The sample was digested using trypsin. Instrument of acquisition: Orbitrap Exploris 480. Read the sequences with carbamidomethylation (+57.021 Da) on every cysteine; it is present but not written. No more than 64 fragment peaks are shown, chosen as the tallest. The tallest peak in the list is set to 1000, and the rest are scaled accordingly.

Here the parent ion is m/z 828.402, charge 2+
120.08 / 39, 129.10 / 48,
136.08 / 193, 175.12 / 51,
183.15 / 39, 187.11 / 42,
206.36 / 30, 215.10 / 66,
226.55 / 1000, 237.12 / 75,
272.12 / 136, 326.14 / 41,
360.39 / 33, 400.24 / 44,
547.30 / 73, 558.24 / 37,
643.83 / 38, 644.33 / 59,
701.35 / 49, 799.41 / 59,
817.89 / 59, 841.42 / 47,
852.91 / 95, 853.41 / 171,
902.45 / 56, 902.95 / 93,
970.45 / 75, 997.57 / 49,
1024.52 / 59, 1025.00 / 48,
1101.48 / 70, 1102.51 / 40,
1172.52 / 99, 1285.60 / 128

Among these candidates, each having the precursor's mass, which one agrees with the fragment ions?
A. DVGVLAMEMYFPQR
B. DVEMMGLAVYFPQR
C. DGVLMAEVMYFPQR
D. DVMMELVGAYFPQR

Result: A, DVGVLAMEMYFPQR.

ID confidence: very high, 99%
Fragment annotation:
175.12 → y(1)
400.24 → y(3)
547.30 → y(4)
841.42 → y(6)
970.45 → y(7)
1101.48 → y(8)
1172.52 → y(9)
1285.60 → y(10)
215.10 → b(2)
272.12 → b(3)
187.11 → a(2)
120.08 → imm F
136.08 → imm Y